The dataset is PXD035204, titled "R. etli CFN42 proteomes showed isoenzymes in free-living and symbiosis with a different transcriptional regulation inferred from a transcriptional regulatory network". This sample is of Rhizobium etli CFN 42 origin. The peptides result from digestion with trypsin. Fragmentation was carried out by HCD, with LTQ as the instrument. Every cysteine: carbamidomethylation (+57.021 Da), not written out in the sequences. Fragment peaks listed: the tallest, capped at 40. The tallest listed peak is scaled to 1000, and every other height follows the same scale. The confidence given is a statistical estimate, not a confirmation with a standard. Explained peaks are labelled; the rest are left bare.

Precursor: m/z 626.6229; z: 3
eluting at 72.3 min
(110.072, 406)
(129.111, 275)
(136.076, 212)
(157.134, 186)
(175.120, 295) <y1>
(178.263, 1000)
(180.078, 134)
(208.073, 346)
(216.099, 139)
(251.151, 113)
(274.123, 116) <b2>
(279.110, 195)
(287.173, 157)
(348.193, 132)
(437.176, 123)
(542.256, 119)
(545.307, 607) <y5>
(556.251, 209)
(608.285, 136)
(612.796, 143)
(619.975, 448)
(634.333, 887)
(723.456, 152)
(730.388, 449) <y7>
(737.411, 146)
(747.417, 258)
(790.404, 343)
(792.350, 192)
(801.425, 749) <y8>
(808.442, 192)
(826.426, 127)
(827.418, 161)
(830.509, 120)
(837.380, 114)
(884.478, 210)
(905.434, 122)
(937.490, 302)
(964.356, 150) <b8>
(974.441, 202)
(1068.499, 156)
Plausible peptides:
- LCESAENCIAGQPVSSR (90%)
Modifications: only the fixed ones; Chemical formula: C74H124N24O29S2; Error: +3.3 ppm; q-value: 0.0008; Residues the ladder does not order: L1-C2, E3-C8, G11-Q12, P13-S16